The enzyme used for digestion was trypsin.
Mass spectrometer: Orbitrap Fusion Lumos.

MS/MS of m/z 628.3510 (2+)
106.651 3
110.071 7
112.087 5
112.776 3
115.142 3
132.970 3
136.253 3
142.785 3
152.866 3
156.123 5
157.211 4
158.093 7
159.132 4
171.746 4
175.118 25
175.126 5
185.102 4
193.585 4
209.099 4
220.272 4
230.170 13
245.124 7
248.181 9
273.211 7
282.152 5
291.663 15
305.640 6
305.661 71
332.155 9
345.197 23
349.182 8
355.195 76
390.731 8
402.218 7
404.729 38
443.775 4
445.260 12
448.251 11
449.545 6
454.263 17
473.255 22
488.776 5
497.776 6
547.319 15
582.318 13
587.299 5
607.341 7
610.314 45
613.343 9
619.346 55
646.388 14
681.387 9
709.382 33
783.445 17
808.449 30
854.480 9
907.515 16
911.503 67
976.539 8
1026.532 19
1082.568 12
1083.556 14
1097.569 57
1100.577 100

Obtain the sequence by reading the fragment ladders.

Precursor m/z 628.3510, charge 2+, neutral mass 1254.687 Da.

The y series goes from the C-terminus, and its starting value is water plus a proton (19.018):
y1 175.118: +156.100 = R
y3 349.182: +174.064 = maybe S + S
y4 448.251: +99.069 = V
y5 547.319: +99.068 = V
y6 646.388: +99.069 = V
y7 783.445: +137.057 = H
y8 854.480: +71.035 = A
y9 911.503: +57.023 = G
Remainder from the last y ion to MH+: 344.19 = D with the terminal +229.16

b series, reading in from the N-terminus, initial value a proton (1.007):
b1 345.197: +344.190 = D with the terminal +229.16
b2 402.218: +57.021 = G
b3 473.255: +71.037 = A
b4 610.314: +137.059 = H
b5 709.382: +99.068 = V
b6 808.449: +99.067 = V
b7 907.515: +99.066 = V
Step from the final b ion to the whole peptide (MH+ - H2O): 330.17 = unidentified residues

That gives [TMT6plex]-DGAHVVV[174.064]R; these steps do not settle the rest.

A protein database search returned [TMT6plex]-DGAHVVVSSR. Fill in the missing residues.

174.064 Da is SS, whose residues add up to 174.064.
Peptide mass: 1254.688 Da (calculated).

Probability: 0.99
Fragment annotation: 110.071 [imm. H] | 112.087 [imm. R-NH3] | 158.093 [y1-NH3+] | 175.118 [y1+] | 230.170 [cleaved tag] | 245.124 [y2-NH3+] | 332.155 [y3-NH3+] | 345.197 [b1+] | 349.182 [y3+] | 355.195 [b5++] | 402.218 [b2+] | 404.729 [b6++] | 445.260 [a3+] | 448.251 [y4+] | 454.263 [b7++] | 473.255 [b3+] | 488.776 [b8-H2O++] | 497.776 [b8++] | 547.319 [y5+] | 582.318 [a4+] | 610.314 [b4+] | 619.346 [precursor-H2O++] | 646.388 [y6+] | 681.387 [a5+] | 709.382 [b5+] | 783.445 [y7+] | 808.449 [b6+] | 854.480 [y8+] | 907.515 [b7+] | 911.503 [y9+] | 976.539 [b8-H2O+]